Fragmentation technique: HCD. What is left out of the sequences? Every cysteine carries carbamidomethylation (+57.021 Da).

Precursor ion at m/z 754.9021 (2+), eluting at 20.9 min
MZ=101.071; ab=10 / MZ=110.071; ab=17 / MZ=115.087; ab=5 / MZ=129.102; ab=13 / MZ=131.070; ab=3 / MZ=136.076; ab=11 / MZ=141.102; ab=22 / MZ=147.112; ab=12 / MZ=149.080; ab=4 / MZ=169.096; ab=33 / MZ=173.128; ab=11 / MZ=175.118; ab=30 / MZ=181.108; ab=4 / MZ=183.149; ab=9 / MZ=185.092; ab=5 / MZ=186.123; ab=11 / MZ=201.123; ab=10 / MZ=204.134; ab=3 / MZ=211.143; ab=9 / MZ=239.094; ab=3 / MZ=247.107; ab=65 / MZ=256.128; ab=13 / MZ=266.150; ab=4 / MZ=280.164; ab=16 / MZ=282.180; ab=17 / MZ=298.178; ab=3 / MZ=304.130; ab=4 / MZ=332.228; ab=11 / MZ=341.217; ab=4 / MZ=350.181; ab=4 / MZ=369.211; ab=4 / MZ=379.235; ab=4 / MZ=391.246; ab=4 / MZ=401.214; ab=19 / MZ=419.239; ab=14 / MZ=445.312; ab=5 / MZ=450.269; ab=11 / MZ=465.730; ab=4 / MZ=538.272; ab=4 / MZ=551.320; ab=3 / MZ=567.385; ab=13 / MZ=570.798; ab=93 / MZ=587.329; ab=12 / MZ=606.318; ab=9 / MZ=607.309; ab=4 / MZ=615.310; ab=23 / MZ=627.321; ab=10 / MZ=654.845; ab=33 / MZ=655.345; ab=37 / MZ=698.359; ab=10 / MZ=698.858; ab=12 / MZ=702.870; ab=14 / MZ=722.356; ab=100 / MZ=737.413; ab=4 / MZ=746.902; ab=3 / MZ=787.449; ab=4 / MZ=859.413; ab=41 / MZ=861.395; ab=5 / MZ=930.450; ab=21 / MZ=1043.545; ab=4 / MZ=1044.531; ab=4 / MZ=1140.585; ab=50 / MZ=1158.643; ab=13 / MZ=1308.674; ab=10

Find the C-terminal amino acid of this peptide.
The residue is arginine (R).

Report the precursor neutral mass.
Multiplying (m/z − 1.00728) by 2 gives a neutral mass of 1507.790 Da.

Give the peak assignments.
175.118 -> y1, 401.214 -> y3, 538.272 -> y4, 722.356 -> y6, 859.413 -> y7, 930.450 -> y8, 465.730 -> y8²⁺, 1043.545 -> y9, 1140.585 -> y10, 570.798 -> y10²⁺, 606.318 -> y11²⁺, 1308.674 -> y12, 654.845 -> y12²⁺, 698.359 -> y13²⁺, 201.123 -> b2, 298.178 -> b3, 369.211 -> b4, 787.449 -> b8, 280.164 -> b3-H2O, 173.128 -> a2, 341.217 -> a4, 141.102 -> internal PA-CO, 169.096 -> internal PA, 183.149 -> internal PL-CO, 185.092 -> internal SP, 211.143 -> internal PL, 256.128 -> internal SPA, 266.150 -> internal PAP, 282.180 -> internal APL, 379.235 -> internal PAPL, 419.239 -> internal PLAH, 450.269 -> internal PAPLA, 587.329 -> internal PAPLAH, 110.071 -> Imm-H, 655.345 -> y12²⁺ M+1, 698.858 -> y13²⁺ M+1

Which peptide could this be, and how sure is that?
1. LSPAPLAHPSHPER | 99%

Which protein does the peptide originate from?
Transmembrane protein 131 (TMEM131, Q92545), residues 1321 to 1334.

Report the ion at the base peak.
At m/z 722.356 the ion is y6, which denotes the last 6 residues (PSHPER), charge 1+.

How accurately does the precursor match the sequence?
Theoretical m/z 754.9021; mass error +0.1 ppm.

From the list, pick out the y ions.
y1, y3, y4, y6, y7, y8, y9, y10, y11, y12 and y13.